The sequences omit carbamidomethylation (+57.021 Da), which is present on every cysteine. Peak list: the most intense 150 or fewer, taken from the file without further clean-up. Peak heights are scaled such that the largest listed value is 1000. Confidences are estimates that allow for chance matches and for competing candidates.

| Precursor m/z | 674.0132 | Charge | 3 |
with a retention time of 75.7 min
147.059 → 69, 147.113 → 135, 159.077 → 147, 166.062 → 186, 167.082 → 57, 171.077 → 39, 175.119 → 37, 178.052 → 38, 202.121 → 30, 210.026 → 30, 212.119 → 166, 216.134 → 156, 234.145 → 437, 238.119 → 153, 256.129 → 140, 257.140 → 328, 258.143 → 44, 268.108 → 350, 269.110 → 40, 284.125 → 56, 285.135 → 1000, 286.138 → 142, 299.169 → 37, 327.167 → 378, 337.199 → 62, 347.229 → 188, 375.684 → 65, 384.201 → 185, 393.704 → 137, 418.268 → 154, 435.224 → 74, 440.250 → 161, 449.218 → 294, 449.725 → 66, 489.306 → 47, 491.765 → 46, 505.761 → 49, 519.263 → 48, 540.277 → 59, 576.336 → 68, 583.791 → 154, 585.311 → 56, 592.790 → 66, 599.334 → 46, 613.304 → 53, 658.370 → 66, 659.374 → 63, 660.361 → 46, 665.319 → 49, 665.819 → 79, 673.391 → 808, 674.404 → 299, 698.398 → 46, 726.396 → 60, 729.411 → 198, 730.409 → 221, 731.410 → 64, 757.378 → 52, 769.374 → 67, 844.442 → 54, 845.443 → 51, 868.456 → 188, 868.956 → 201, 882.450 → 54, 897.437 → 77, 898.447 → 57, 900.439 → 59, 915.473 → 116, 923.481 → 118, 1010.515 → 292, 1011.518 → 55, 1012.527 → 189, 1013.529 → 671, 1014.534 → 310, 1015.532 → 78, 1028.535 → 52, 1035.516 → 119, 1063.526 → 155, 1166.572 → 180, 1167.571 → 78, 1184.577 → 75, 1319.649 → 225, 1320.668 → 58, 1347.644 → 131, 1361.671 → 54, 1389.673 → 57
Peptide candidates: {"FHVDRNQLSSYPSAALSK": 0.99}
Modified residues: none
Elemental formula: C89H138N26O28
Calculated mass: 2019.0174 Da
Error: +0.2 ppm
Intensity explained: 53%
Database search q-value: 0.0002
Measured neutral mass: 2019.018 Da
Stretches of unproven order: F1-H2, D4-N6
Fragment ions: 147.113 (y1+), 159.077 (SA internal), 216.134 (y2-H2O+), 234.145 (y2+), 238.119 (PSA-H2O internal), 256.129 (PSA internal), 257.140 (a2+), 258.143 (a2+ isotope), 285.135 (b2+), 286.138 (b2+ isotope), 327.167 (PSAA internal), 337.199 (y7++), 347.229 (y3+), 384.201 (b3+), 418.268 (y4+), 440.250 (PSAAL internal), 449.218 (b7++), 489.306 (y5+), 505.761 (b8++), 540.277 (b9-H2O++), 576.336 (y6+), 583.791 (b10-H2O++), 592.790 (b10++), 665.319 (b11-H2O++), 665.819 (b11-NH3++), 757.378 (b13-H2O++), 769.374 (b6+), 868.456 (y16++), 868.956 (y16++ isotope), 897.437 (b7+), 898.447 (b7+ isotope), 923.481 (y9+), 1010.515 (b8+), 1011.518 (b8+ isotope), 1166.572 (b10-H2O+), 1167.571 (b10-H2O+ isotope), 1184.577 (b10+), 1319.649 (a11+), 1347.644 (b11+)

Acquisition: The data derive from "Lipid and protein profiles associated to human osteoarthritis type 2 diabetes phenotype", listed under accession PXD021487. The analysed material came from Homo sapiens. Sample details: material: cartilage; clinical group: osteoarthritis. enzyme=trypsin. Run on Q Exactive, fragmented with HCD.